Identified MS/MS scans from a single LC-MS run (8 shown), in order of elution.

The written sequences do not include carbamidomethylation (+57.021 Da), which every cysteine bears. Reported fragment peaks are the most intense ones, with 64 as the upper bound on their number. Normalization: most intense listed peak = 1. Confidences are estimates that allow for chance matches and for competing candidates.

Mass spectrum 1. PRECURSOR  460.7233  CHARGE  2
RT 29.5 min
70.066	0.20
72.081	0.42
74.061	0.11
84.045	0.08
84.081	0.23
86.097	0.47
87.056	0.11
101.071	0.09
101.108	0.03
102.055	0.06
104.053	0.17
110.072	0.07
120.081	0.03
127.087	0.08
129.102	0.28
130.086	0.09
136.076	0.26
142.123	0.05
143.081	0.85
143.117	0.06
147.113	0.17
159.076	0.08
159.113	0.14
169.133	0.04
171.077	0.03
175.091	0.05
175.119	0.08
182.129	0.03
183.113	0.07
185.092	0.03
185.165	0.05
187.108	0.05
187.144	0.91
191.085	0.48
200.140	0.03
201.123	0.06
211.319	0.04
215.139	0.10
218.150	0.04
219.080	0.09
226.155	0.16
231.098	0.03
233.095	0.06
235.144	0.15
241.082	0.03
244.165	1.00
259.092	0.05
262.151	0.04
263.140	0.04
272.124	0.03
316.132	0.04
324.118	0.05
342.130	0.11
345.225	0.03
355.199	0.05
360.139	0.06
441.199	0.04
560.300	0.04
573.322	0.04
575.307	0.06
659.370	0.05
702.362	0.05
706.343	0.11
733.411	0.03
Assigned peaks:
- 147.113: y1
- 244.165: y2
- 573.322: y5
- 702.362: y6
- 219.080: b2
- 129.102: y1-18
- 130.086: y1-17
- 226.155: y2-18
- 191.085: a2
- 342.130: EET-18 internal
- 360.139: EET internal
- 70.066: imm P
- 72.081: imm V
- 74.061: imm T
- 84.045: imm E-18
- 84.081: imm K-17
- 101.108: imm K
- 102.055: imm E
- 104.053: imm M
Candidate peptides:
- SMEETVPK: 0.95
Modifications: none
Monoisotopic mass: 919.4321 Da
Bonds covered: 4 of 7
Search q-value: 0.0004
Measured neutral mass: 919.432 Da

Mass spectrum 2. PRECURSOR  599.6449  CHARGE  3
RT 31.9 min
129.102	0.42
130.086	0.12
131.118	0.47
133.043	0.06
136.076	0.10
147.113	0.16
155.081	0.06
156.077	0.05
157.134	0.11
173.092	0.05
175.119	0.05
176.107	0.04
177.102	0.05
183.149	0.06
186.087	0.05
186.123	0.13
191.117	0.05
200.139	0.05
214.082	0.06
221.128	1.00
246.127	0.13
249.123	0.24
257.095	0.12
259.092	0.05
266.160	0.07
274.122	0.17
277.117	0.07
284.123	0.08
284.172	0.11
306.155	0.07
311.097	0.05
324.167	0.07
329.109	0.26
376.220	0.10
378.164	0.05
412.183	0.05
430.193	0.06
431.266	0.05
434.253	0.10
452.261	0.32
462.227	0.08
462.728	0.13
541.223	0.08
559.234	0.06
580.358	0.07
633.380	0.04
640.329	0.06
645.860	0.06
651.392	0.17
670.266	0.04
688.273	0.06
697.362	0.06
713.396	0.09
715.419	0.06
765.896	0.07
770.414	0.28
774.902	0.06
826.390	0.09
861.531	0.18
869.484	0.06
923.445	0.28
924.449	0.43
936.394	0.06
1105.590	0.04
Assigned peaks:
- 147.113: y1
- 284.172: y2
- 452.261: y4
- 580.358: y5
- 651.392: y6
- 861.531: y8
- 431.266: y8(2+)
- 1105.590: y10
- 645.860: y12(2+)
- 774.902: y14(2+)
- 249.123: b2
- 378.164: b3
- 936.394: b8
- 129.102: y1-18
- 130.086: y1-17
- 266.160: y2-18
- 434.253: y4-18
- 765.896: y14-18(2+)
- 221.128: a2
- 306.155: PAH internal
- 430.193: EGKD internal
Candidate peptides:
- TFEEGKDEPIAKPAHK: 0.99
Modifications: none
Monoisotopic mass: 1795.9105 Da
Bonds covered: 10 of 15
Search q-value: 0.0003
Measured neutral mass: 1795.913 Da
Likely interfering peptide: LCPGETYTQK, 2+, precursor 598.78. Ions: b2 274.122, y3 376.220, y5 640.329, y7 826.390, y8 923.445

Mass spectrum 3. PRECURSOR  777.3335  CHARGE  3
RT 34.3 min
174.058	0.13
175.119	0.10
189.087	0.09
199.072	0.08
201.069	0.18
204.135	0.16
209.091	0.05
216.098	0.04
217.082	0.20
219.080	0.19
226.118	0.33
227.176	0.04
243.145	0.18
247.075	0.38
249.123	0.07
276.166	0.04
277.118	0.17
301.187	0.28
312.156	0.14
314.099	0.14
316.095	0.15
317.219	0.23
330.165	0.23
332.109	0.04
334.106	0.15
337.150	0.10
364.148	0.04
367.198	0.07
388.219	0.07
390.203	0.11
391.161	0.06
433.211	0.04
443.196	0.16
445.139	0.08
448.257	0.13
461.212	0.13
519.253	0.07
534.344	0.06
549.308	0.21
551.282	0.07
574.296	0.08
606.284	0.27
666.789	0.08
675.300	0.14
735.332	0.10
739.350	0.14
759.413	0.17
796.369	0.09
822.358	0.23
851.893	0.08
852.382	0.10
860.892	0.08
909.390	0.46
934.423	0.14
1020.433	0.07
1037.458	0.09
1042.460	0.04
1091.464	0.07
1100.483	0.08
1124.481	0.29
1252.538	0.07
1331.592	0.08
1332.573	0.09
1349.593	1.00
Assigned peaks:
- 175.119: y1
- 276.166: y2
- 519.253: y4
- 606.284: y5
- 735.332: y6
- 822.358: y7
- 909.390: y8
- 1037.458: y9
- 1124.481: y10
- 1252.538: y11
- 1349.593: y12
- 675.300: y12(2+)
- 739.350: y13(2+)
- 796.369: y14(2+)
- 860.892: y15(2+)
- 934.423: y16(2+)
- 1042.460: y18(2+)
- 247.075: b2
- 334.106: b3
- 1331.592: y12-18
- 1332.573: y12-17
- 666.789: y12-17(2+)
- 851.893: y15-18(2+)
- 852.382: y15-17(2+)
- 1091.464: y19-17(2+)
- 316.095: b3-18
- 445.139: b4-18
- 219.080: a2
- 189.087: SE-28 internal
- 199.072: SE-18 internal
- 216.098: QS internal
- 217.082: SE internal
- 226.118: PQ internal
- 243.145: NK internal
- 249.123: EF-28 internal
- 277.118: EF internal
- 314.099: DSE-18 internal
- 332.109: DSE internal
- 364.148: SEF internal
- 391.161: FEN internal
Candidate peptides:
- MDSEFENKPQSQSSESENTR: 0.99
Modifications: none
Monoisotopic mass: 2328.9764 Da
Bonds covered: 17 of 19
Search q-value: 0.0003
Measured neutral mass: 2328.979 Da

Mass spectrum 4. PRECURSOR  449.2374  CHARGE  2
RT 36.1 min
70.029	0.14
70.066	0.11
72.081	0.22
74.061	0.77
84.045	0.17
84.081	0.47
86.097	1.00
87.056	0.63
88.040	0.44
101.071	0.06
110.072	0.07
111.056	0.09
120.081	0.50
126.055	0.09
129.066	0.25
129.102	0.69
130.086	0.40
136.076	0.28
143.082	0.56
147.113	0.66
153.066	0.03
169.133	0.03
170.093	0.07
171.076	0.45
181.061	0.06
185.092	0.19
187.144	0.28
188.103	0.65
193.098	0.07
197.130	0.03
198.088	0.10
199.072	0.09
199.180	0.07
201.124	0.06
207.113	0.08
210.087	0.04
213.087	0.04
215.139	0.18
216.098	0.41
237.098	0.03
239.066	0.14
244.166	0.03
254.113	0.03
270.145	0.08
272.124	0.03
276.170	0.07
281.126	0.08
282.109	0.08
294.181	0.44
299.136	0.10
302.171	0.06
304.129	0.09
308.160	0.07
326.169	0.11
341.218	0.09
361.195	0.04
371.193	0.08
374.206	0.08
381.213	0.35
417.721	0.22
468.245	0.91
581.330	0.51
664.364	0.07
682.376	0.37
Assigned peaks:
- 147.113: y1
- 294.181: y2
- 381.213: y3
- 468.245: y4
- 581.330: y5
- 682.376: y6
- 216.098: b2
- 129.102: y1-18
- 130.086: y1-17
- 276.170: y2-18
- 664.364: y6-18
- 198.088: b2-18
- 199.072: b2-17
- 299.136: b3-18
- 87.056: a1
- 188.103: a2
- 187.144: TI-28 internal
- 197.130: TI-18 internal
- 201.124: IS internal
- 215.139: TI internal
- 302.171: TIS internal
- 74.061: imm T
- 84.081: imm K-17
- 86.097: imm L/I
- 120.081: imm F
Candidate peptides:
- NTTISSFK: 0.99
Modifications: none
Monoisotopic mass: 896.4603 Da
Bonds covered: 6 of 7
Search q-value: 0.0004
Measured neutral mass: 896.460 Da

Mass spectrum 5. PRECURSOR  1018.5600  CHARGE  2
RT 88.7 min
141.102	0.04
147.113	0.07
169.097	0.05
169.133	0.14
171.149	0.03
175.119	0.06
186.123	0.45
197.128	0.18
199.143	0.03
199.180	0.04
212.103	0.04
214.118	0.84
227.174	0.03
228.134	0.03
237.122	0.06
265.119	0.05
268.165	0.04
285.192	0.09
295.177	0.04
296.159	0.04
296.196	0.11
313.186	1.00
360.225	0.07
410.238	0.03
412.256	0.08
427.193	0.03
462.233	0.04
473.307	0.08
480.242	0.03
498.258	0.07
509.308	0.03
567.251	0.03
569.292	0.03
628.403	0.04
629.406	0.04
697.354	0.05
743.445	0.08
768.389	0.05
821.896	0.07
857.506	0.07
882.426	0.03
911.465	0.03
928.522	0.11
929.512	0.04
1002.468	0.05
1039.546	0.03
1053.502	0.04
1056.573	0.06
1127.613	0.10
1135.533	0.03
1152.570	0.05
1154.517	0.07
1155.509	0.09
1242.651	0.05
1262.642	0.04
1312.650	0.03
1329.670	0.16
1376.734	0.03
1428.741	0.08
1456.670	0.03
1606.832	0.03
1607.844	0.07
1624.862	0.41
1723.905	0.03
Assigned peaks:
- 147.113: y1
- 360.225: y3
- 473.307: y4
- 743.445: y7
- 928.522: y9
- 1056.573: y10
- 1127.613: y11
- 1242.651: y12
- 1329.670: y13
- 1428.741: y14
- 1624.862: y16
- 1723.905: y17
- 214.118: b2
- 313.186: b3
- 412.256: b4
- 509.308: b5
- 1039.546: y10-17
- 1312.650: y13-17
- 1606.832: y16-18
- 1607.844: y16-17
- 295.177: b3-18
- 296.159: b3-17
- 186.123: a2
- 285.192: a3
- 169.133: VP-28 internal
- 171.149: VV-28 internal
- 197.128: VP internal
- 199.143: VV internal
- 228.134: LN internal
- 296.196: VVP internal
- 498.258: PVVSD internal
- 569.292: PVVSDA internal
Candidate peptides:
- NVVVPVVSDAQANGNVLNVK: 0.99
Modifications: none
Monoisotopic mass: 2035.1062 Da
Bonds covered: 14 of 19
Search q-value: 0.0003
Measured neutral mass: 2035.105 Da

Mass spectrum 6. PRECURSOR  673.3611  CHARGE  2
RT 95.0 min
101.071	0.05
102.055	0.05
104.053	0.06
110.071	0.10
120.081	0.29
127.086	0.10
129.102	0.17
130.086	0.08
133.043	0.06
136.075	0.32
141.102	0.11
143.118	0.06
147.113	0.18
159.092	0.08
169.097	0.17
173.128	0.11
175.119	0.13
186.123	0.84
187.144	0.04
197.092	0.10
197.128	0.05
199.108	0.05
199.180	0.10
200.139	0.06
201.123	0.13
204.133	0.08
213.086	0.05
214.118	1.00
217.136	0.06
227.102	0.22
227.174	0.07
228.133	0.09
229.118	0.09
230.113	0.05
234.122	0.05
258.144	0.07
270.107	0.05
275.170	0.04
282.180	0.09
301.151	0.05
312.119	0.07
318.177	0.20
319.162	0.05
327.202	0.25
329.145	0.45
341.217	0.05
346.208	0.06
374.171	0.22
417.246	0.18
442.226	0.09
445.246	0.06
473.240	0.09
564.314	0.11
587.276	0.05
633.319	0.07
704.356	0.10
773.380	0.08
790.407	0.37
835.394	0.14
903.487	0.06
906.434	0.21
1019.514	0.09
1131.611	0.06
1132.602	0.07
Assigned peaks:
- 147.113: y1
- 275.170: y2
- 346.208: y3
- 417.246: y4
- 633.319: y6
- 704.356: y7
- 835.394: y8
- 906.434: y9
- 1019.514: y10
- 1132.602: y11
- 214.118: b2
- 327.202: b3
- 129.102: y1-18
- 130.086: y1-17
- 258.144: y2-17
- 197.092: b2-17
- 186.123: a2
- 199.180: LL-28 internal
- 200.139: NL-28 internal
- 227.174: LL internal
- 228.133: NL internal
- 341.217: NLL internal
- 101.071: imm Q
- 104.053: imm M
Candidate peptides:
- VNLLAMATDAAQK: 0.99
Modifications: none
Monoisotopic mass: 1344.7071 Da
Bonds covered: 10 of 12
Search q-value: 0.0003
Measured neutral mass: 1344.708 Da

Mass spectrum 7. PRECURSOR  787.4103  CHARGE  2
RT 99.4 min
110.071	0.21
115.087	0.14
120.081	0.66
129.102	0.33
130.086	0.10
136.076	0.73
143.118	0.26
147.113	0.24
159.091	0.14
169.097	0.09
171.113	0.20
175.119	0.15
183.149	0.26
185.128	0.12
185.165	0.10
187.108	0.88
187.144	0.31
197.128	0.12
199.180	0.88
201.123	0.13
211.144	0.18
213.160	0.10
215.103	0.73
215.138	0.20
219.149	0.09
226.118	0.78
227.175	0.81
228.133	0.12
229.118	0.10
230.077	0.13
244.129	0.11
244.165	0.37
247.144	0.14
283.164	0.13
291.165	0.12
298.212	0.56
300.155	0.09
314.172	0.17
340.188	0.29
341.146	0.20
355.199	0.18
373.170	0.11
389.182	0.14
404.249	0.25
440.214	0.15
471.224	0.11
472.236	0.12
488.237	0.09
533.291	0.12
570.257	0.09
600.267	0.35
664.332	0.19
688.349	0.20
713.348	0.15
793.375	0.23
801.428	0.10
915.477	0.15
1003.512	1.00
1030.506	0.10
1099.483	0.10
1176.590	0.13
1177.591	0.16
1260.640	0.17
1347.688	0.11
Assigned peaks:
- 147.113: y1
- 291.165: y3
- 404.249: y4
- 533.291: y5
- 664.332: y6
- 793.375: y7
- 1003.512: y9
- 1260.640: y12
- 215.103: b2
- 314.172: b3
- 129.102: y1-18
- 130.086: y1-17
- 440.214: b5-18
- 187.108: a2
- 226.118: VSG-18 internal
- 244.129: VSG internal
- 300.155: EIG internal
- 340.188: PIE internal
- 355.199: SGLP internal
- 471.224: PIEM internal
- 600.267: PIEME internal
- 713.348: PIEMEI internal
Candidate peptides:
- DVVSGLPIEMEIGSK: 0.99
Modifications: none
Monoisotopic mass: 1572.8069 Da
Bonds covered: 9 of 14
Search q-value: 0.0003
Measured neutral mass: 1572.806 Da

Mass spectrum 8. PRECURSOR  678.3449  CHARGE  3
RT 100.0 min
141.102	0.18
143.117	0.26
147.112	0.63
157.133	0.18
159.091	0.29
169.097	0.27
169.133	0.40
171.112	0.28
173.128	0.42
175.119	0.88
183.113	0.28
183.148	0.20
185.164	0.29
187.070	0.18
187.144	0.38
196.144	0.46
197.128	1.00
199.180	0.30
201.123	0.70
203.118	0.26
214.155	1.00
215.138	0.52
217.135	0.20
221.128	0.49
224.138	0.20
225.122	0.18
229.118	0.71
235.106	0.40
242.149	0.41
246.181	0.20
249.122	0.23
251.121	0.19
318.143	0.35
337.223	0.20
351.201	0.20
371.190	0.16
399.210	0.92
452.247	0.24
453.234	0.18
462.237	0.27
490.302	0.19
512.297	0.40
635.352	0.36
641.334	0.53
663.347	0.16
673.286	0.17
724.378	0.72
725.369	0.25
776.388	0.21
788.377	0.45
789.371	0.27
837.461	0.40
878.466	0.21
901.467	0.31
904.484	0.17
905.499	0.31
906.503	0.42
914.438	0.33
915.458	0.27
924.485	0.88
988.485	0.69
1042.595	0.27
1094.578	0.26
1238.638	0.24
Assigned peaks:
- 175.119: y1
- 399.210: y3
- 512.297: y4
- 641.334: y5
- 788.377: y6
- 901.467: y7
- 988.485: y8
- 242.149: b2
- 724.378: y6-64
- 837.461: y7-64
- 924.485: y8-64
- 224.138: b2-18
- 225.122: b2-17
- 337.223: b3-18
- 452.247: b4-18
- 453.234: b4-17
- 914.438: b9-18
- 214.155: a2
Candidate peptides:
- QILDFNGSGLSLM(+15.99)EISHR: 0.90
Modifications: oxidation on M13
Monoisotopic mass: 2032.0048 Da
Bonds covered: 8 of 17
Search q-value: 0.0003
Measured neutral mass: 2032.013 Da

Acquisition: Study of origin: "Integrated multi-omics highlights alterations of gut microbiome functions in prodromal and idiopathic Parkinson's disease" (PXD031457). Fecal proteins reduced (DTT), alkylated (iodoacetamide), SP3 bead clean-up, trypsin digestion, two peptide elution fractions; nanoLC on Acclaim PepMap C18 coupled via TriVersa NanoMate to Q Exactive HF, full MS 350-1550 m/z at 120,000 resolution, label-free. Experimental condition: organism: human gut metagenome; material: feces. The digesting enzyme was trypsin. Instrument: Q Exactive HF.